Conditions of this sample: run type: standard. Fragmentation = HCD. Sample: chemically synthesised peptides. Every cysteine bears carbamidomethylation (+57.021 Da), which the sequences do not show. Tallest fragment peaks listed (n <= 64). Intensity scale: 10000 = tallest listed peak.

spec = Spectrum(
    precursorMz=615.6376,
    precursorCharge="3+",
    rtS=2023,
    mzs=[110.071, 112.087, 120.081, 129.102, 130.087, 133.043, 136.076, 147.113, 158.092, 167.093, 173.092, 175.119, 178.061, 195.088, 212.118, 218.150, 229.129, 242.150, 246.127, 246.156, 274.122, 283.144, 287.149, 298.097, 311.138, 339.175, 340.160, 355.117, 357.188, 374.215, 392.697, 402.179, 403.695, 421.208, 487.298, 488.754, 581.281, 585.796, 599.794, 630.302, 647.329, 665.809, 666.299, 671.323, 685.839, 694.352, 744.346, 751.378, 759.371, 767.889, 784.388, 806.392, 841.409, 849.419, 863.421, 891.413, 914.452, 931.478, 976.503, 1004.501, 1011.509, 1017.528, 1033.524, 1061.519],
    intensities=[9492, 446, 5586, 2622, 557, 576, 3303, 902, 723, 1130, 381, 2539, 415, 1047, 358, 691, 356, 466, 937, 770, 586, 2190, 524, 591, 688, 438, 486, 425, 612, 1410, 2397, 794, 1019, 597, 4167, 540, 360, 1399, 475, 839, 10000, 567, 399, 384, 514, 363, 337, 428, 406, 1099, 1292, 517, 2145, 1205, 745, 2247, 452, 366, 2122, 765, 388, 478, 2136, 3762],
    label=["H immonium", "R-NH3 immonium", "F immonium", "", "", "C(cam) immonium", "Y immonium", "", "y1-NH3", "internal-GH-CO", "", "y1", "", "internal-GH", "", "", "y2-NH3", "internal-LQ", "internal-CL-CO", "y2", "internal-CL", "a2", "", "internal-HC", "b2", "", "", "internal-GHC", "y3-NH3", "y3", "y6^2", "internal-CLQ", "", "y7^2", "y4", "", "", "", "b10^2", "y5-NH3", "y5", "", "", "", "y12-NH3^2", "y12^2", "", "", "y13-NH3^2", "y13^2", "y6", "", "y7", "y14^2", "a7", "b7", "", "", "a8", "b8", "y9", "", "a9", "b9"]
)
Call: FYFRGYGLGHCLQAR
Reliability: 0.99
Mods: only the fixed ones
Formula: C85H121N25O20S
Precursor error: -1.7 ppm
Explained intensity: 83%
Bonds covered: 12 of 14
Neutral mass: 1843.891 Da
Order not shown by the fragments: R4-Y6